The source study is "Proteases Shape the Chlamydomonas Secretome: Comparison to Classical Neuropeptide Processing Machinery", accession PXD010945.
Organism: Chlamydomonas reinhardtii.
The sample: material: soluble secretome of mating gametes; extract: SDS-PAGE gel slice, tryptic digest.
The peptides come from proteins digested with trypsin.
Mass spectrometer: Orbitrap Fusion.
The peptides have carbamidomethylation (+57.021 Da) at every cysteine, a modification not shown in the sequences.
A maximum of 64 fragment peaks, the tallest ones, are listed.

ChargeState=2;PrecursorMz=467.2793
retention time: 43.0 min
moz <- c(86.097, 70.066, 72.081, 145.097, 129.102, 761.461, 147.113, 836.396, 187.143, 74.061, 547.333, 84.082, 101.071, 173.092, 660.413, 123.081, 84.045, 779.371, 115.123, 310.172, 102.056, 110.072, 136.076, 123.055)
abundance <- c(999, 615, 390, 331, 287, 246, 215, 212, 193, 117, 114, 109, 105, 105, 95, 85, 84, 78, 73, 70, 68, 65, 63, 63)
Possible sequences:
1. TATLFRPK (0.98)
PTMs: none
Error: -0.3 ppm
Explained intensity: 68%
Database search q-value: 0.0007
Protein: Serine hydroxymethyltransferase (CHLRE_09g411900v5, A8J4R9)
Observed mass: 932.544 Da
Order not shown by the fragments: T1-A2, F5-P7
Fragment matches: 70.07 -> imm P; 74.06 -> a_1; 84.08 -> imm K-17; 86.10 -> imm L/I; 129.10 -> y_1-18; 145.10 -> a_2; 147.11 -> y_1; 173.09 -> b_2; 547.33 -> y_4; 660.41 -> y_5; 761.46 -> y_6